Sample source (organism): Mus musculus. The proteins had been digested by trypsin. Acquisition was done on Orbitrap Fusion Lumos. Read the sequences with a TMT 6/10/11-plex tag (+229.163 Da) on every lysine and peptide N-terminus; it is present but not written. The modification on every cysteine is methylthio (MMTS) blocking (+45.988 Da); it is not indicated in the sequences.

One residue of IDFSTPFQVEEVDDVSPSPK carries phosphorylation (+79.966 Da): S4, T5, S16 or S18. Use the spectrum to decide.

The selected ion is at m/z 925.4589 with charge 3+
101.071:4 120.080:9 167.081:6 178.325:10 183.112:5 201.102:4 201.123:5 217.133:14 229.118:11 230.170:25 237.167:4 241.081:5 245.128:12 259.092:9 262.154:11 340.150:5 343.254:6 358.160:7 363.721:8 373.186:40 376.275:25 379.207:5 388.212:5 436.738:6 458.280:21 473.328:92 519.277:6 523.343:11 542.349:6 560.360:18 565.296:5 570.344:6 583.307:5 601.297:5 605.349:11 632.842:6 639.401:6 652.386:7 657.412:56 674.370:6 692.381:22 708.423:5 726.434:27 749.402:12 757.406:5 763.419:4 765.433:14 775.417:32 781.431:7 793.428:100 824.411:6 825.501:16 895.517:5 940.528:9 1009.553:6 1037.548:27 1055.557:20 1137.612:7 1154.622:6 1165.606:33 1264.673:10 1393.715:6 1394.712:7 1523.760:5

ion(s): y3 at 560.360 and y4 at 657.412 | fits: S16 | does not fit: S18. It is S16, and not T5, that fits b5 at 793.428, b7 at 1037.548 and b8 at 1165.606. Take b5 at 793.428, b7 at 1037.548 and b8 at 1165.606: this evidence fits S16 and not S4. The peptide is IDFSTPFQVEEVDDVS(+79.97)PSPK, with the modification on S16.

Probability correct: 0.99
Interpreted peaks:
y1 +K 376.275
y2 +P 473.328
y2^2+ 237.167
y3 +S 560.360
y4 +P 657.412
y5 +S(+79.97) 824.411
b1 +I 343.254
b2 +D 458.280
b3 +F 605.349
b4 +S 692.381
b5 +T 793.428
b7 +PF 1037.548
b8 +Q 1165.606
b9 +V 1264.673
b10 +E 1393.715
y3-H2O 542.349
y4-H2O 639.401
y5-H3PO4 726.434
y5-H3PO4^2+ 363.721
y6-H3PO4 825.501
y7-H3PO4 940.528
y8-H3PO4 1055.557
y9-H3PO4 1154.622
b4-H2O 674.370
b5-H2O 775.417
a5 765.433
a7 1009.553
a8 1137.612
int VE-CO 201.123
int PF-CO 217.133
int VE 229.118
int EE-H2O 241.081
int PF 245.128
int EE 259.092
int VEE-H2O 340.150
int VEE 358.160
int PFQ 373.186
int PFQVE 601.297
imm(Q) 101.071
imm(F) 120.080
tag ion 230.170
b10 isotope 1394.712